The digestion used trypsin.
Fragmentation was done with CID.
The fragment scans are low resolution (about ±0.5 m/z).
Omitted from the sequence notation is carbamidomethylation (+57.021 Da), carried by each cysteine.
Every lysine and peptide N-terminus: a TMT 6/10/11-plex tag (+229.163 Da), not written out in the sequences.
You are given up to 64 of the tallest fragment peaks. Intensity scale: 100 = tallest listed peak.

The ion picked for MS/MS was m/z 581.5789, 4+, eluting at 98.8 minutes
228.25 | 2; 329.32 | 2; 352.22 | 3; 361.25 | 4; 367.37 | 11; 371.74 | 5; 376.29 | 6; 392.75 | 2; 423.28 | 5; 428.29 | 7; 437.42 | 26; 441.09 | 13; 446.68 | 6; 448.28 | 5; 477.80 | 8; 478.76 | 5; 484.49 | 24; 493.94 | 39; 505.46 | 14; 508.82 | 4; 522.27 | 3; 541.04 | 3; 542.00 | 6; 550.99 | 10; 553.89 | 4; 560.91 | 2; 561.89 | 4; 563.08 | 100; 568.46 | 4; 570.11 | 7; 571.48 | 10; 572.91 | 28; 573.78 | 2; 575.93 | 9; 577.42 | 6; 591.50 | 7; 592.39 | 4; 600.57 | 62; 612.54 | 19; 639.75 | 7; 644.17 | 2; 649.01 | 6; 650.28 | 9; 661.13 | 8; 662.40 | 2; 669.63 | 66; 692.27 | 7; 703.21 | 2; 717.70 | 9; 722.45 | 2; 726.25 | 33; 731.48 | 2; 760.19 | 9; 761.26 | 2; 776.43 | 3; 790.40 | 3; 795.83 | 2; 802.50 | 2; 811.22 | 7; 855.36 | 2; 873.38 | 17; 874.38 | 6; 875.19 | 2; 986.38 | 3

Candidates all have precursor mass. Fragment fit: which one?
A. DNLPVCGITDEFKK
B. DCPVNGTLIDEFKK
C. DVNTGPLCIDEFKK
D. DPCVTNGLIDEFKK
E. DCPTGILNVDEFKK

The peptide is DCPTGILNVDEFKK (E). The b and y ions that match come to 7 for A, 8 for B, 5 for C, 8 for D and 17 for E.

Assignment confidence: 0.99
Assignments: y2 2+ 367.37, y1 376.29, b6 2+ 437.42, y8 3+ 484.49, b7 2+ 493.94, y4 2+ 505.46, b8 2+ 550.99, y5 2+ 563.08, b9 2+ 600.57, y6 2+ 612.54, y7 2+ 669.63, b4 703.21, b11 2+ 722.45, y8 2+ 726.25, b5 760.19, b5 13C 761.26, b6-H2O 855.36, b6 873.38, b6 13C 874.38, b7 986.38